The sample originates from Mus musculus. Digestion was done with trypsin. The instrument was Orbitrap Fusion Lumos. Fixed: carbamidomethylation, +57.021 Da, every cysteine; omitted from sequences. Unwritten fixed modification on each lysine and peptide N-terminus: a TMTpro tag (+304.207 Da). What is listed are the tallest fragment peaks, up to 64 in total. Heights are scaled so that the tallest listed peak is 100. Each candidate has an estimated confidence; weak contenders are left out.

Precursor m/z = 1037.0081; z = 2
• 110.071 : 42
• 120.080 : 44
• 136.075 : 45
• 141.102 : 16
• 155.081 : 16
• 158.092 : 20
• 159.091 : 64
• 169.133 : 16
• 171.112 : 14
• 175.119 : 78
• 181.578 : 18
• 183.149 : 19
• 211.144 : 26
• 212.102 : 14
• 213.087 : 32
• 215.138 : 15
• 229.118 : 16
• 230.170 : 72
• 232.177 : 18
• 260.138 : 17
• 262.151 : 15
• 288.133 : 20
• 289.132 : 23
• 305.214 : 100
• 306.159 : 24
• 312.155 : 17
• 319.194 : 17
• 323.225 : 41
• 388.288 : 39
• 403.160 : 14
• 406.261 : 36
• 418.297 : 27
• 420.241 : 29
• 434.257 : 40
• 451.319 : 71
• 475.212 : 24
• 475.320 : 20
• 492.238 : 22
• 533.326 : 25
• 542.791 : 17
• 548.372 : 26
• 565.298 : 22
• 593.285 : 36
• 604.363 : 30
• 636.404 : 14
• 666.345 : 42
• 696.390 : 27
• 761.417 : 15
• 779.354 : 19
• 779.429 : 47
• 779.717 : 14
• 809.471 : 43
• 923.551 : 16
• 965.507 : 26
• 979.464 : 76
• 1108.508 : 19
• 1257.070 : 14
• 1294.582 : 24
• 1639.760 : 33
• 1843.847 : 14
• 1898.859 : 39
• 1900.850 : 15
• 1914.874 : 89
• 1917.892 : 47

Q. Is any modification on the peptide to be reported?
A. No modification to report.

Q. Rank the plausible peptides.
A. EMTLWESLGETWMR (prob. 99%)

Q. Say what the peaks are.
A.
y1-NH3 158.092
imm. W 159.091
y1 175.119
y2-NH3 289.132
cleaved tag 305.214
y2 306.159
int WES 403.160
a1 406.261
b1 434.257
y3-NH3 475.212
y3 492.238
b2 565.298
y4 593.285
b3 666.345
b4-H2O 761.417
y6 779.354
b4 779.429
b5 965.507
y8 979.464
y9 1108.508
y10 1294.582
y13 1639.760

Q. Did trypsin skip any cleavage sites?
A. No.

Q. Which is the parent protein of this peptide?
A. Epidermal growth factor receptor kinase substrate 8-like protein 2 (Eps8l2, Q99K30), residues 391 to 404.

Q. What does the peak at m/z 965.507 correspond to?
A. Identity of m/z 965.507: b5 - the first 5 residues (EMTLW), charge 1+.